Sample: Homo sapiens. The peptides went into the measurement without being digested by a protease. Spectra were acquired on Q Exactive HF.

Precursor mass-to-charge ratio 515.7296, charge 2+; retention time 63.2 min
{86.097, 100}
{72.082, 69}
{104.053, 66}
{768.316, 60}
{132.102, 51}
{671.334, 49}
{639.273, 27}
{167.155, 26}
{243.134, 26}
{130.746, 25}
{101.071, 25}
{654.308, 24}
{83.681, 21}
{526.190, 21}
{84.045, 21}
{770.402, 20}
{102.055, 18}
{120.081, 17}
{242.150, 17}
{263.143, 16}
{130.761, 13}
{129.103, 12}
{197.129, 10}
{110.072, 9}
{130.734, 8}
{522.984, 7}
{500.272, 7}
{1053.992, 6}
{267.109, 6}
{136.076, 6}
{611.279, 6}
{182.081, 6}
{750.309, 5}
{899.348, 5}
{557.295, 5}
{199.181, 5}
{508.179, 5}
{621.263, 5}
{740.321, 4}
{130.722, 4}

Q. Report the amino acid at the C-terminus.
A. That is leucine or isoleucine (L/I).

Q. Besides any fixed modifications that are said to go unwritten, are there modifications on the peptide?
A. No, none to report.

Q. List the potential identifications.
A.
1. HEGSDIEML | 0.99

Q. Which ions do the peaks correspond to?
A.
ion	m/z
y1 +L	132.10
y2 +M	263.14
b2 +HE	267.11
b5 +GSD	526.19
b6 +I	639.27
b7 +E	768.32
b5-H2O	508.18
b6-H2O	621.26
b7-H2O	750.31
a6	611.28
a7	740.32
internal-IE	243.13
E-H2O immonium	84.05
L/I immonium	86.10
E immonium	102.06
M immonium	104.05
H immonium	110.07
Likely interfering peptide: KEEIGNVQL [z=2] - b4 500.27, b5 557.30, b6 671.33, b7 770.40